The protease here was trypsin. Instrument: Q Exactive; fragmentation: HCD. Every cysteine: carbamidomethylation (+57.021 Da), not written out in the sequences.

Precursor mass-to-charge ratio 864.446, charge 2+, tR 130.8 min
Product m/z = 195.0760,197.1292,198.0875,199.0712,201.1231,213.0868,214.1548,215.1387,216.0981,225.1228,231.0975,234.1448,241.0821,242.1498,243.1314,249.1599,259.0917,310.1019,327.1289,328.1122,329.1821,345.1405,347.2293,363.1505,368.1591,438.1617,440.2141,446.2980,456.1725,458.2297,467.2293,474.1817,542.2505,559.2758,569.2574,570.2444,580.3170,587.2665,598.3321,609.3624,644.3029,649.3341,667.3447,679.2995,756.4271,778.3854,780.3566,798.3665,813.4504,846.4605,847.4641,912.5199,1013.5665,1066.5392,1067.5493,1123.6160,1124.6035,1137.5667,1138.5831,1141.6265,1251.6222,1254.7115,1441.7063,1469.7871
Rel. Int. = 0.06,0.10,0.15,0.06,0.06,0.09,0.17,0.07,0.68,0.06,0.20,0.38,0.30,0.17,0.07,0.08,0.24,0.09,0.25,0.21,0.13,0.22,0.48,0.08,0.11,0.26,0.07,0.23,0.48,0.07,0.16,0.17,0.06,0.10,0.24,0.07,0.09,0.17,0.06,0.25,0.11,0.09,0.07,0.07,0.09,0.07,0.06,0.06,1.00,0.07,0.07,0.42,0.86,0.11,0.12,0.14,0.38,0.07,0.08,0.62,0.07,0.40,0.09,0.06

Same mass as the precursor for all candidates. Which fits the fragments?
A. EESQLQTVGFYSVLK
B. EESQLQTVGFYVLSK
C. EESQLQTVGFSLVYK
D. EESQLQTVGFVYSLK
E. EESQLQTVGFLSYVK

EESQLQTVGFYVLSK, listed as B. Number of matched b and y ions: 12 for A, 14 for B, 11 for C, 12 for D and 11 for E.

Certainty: secure, 99%
Explained peaks:
198.0875	int SQ-H2O
201.1231	int TV
214.1548	int QL-CO
216.0981	int SQ
231.0975	a(2)+
234.1448	y(2)+
241.0821	b(2)-H2O+
242.1498	int QL
259.0917	b(2)+
327.1289	int ESQ-H2O
328.1122	b(3)-H2O+
329.1821	int SQL
345.1405	int ESQ
347.2293	y(3)+
368.1591	int GFY
446.2980	y(4)+
456.1725	b(4)-H2O+
467.2293	int VGFY
474.1817	b(4)+
559.2758	a(5)+
569.2574	b(5)-H2O+
570.2444	b(5)-NH3+
587.2665	b(5)+
609.3624	y(5)+
756.4271	y(6)+
798.3665	b(7)-H2O+
813.4504	y(7)+
912.5199	y(8)+
1013.5665	y(9)+
1123.6160	y(10)-H2O+
1124.6035	y(10)-NH3+
1141.6265	y(10)+
1254.7115	y(11)+
1469.7871	y(13)+